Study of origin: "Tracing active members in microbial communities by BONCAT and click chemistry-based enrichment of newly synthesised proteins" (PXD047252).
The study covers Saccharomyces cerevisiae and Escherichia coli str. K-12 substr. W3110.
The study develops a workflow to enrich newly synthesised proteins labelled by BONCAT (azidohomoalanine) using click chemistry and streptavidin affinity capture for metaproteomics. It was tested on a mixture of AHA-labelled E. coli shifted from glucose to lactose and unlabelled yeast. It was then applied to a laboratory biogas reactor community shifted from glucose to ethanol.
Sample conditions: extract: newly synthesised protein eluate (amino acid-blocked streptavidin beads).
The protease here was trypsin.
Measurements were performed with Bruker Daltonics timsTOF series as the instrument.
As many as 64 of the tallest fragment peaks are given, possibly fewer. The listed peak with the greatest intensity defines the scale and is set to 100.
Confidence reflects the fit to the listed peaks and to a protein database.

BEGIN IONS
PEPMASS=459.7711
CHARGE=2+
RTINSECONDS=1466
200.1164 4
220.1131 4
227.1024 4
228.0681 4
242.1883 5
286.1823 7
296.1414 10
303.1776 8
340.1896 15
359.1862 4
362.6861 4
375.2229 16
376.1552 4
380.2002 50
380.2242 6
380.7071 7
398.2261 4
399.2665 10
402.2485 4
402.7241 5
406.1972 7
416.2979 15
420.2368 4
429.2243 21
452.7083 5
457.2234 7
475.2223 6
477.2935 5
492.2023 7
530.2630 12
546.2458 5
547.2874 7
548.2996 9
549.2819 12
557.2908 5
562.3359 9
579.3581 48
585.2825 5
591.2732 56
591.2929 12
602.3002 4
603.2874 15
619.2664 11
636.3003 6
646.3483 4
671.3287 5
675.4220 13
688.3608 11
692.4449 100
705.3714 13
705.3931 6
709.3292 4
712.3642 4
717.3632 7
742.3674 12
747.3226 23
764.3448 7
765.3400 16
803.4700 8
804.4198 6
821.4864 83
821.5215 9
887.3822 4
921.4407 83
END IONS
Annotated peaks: 416.2979 y3, 579.3581 y4, 692.4449 y5, 821.4864 y6, 227.1024 b2, 340.1896 b3, 399.2665 y3-NH3, 562.3359 y4-NH3, 675.4220 y5-NH3, 803.4700 y6-H2O, 406.1972 internal ELY
Candidate: PELYLKR
P(correct): 0.95
Alternative assignments: n/a
Chemical formula: C43H71N11O11; Explained intensity: 35%; Cleavages seen: 4 of 6; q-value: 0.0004; Measured neutral mass: 917.528 Da; Termini: one end was not made by the enzyme; Residues whose order the peaks leave open: L5-R7